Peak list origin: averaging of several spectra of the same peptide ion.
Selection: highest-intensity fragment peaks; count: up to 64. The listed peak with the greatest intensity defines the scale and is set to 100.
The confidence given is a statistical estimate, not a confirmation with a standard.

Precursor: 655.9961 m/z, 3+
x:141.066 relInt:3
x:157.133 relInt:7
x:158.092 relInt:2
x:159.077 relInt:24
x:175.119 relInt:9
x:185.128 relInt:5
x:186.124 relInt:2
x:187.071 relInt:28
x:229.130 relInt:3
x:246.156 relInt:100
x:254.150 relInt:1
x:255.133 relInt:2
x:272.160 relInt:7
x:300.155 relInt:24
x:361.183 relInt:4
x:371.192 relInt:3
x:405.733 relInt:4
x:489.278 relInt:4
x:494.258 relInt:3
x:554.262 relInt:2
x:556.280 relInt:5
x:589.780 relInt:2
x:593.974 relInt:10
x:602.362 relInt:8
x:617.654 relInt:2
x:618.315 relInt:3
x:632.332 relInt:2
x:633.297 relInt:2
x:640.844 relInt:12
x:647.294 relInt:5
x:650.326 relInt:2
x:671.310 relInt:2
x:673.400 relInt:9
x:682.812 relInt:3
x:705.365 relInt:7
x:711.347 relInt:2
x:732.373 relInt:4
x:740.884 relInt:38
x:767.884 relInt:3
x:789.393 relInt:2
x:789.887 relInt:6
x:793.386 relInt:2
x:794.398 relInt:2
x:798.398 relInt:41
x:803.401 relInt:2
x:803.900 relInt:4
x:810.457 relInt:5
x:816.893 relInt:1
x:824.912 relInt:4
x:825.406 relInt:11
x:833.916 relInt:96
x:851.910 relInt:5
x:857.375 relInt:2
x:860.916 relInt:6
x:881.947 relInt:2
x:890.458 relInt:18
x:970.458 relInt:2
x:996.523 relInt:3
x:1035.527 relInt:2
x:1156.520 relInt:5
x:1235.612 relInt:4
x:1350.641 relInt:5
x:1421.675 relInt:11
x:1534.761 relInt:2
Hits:
  DAIADAEQRGEHALKDAR - 99%
PTMs: none
Chemical formula: C80H132N28O30
Theoretical neutral mass: 1964.9664 Da
Share of listed intensity explained: 90%
Cleavages seen: 15 of 17
Protein match: Keratin, type II cytoskeletal 2 epidermal (KRT2, P35908)
Residues: 422-439
Residues whose order the peaks leave open: Q8-R9, G10-E11
Explained peaks:
246.156	y2
833.916	y15 2+
798.398	y14 2+
740.884	y13 2+
187.071	b2
300.155	b3
159.077	a2
890.458	y16 2+
640.844	y11 2+
825.406	y15-NH3 2+
593.974	y16 3+
175.119	y1
673.400	y6
602.362	y5
157.133	int(AI-CO)
705.365	y12 2+
272.160	a3
860.916	b16 2+
789.887	y14-NH3 2+
647.294	b12 2+
1156.520	b11
851.910	b16-H2O 2+
810.457	y7
556.280	y15 3+
185.128	int(AI)
489.278	y4
405.733	y7 2+
824.912	y15-H2O 2+
803.900	b15 2+ iso1
732.373	y13-NH3 2+
361.183	y3
682.812	b13 2+
371.192	b4
996.523	y9
229.130	y2-NH3
803.401	b15 2+
632.332	y11-NH3 2+
794.398	b15-H2O 2+
617.654	y17 3+
881.947	y16-NH3 2+
789.393	y14-H2O 2+
970.458	b9
650.326	precursor-NH3 3+
158.092	y1-NH3

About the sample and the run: Source species: Homo sapiens. Peptides were fragmented with HCD.